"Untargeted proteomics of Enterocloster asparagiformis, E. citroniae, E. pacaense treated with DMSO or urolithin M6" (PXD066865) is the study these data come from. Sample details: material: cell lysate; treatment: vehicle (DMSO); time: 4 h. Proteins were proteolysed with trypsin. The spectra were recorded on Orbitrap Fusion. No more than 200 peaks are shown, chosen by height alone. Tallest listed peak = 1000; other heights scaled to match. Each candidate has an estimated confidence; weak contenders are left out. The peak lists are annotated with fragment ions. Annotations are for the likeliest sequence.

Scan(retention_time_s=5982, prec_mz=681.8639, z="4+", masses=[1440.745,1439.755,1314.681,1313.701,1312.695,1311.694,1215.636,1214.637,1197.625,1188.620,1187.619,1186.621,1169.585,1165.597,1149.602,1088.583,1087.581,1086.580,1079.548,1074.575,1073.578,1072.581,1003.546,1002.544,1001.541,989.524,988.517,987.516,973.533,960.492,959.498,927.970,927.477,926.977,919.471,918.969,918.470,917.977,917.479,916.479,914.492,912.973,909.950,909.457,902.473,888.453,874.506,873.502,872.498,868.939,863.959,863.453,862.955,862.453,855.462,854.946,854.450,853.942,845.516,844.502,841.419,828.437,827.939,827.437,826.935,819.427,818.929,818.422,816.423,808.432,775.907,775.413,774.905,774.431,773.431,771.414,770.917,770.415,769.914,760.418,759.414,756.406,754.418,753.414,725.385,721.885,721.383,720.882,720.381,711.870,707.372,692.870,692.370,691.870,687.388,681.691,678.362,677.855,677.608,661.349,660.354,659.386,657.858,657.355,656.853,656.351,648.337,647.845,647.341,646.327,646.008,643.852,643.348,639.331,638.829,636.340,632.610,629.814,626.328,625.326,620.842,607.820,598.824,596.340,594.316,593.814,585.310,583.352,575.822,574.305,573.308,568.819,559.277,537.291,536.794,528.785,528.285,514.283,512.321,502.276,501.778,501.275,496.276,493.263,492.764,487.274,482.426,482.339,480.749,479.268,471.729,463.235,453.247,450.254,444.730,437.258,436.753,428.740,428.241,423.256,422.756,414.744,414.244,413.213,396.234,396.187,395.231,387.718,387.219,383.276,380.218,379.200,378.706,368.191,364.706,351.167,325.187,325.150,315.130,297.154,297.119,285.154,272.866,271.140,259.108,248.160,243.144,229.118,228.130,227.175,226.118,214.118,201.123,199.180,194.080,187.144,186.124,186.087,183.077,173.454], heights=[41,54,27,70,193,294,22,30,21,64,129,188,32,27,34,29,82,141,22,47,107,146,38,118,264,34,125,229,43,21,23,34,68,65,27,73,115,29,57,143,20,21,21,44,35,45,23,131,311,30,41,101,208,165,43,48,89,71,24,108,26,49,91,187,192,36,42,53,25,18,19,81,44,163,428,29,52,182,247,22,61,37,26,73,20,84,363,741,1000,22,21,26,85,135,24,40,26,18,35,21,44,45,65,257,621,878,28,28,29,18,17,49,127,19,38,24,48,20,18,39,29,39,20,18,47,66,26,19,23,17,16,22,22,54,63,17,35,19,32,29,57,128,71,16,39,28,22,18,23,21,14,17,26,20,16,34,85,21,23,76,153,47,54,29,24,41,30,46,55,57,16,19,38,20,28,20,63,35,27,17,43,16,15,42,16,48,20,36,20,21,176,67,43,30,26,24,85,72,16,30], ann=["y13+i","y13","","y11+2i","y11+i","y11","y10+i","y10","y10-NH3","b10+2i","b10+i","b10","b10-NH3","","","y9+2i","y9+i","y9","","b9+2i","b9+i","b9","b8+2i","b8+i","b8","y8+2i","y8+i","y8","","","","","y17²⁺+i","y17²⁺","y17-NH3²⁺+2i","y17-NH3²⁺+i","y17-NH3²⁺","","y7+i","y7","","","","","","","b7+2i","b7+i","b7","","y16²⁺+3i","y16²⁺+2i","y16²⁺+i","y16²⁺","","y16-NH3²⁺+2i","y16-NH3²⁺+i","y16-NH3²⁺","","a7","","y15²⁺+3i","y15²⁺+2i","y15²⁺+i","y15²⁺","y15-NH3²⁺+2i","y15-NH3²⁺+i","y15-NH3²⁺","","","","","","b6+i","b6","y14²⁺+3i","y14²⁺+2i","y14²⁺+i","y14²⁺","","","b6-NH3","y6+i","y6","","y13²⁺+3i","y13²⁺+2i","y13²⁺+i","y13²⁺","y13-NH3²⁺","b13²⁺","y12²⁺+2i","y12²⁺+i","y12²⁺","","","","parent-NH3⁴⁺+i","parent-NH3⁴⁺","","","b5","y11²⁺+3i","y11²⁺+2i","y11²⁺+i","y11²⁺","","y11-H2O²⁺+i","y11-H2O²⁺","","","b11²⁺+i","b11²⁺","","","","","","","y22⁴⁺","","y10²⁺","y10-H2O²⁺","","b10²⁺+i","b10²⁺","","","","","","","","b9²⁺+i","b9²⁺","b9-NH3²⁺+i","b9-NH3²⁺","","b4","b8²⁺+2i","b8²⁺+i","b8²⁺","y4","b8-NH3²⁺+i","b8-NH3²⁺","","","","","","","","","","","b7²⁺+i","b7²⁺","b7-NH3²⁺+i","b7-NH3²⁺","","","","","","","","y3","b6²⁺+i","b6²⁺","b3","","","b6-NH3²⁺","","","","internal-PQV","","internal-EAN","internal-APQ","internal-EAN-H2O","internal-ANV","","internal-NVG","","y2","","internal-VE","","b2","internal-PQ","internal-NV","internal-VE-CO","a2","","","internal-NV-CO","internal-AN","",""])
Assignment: LLREFNVEANVGAPQVAYKETFTK
Chance of being right: 0.99
Modifications: none; Formula: C124H194N32O37; Precursor mass error: -0.6 ppm; Bond coverage: 20 of 23; Stretches of unproven order: K19-E20, T23-K24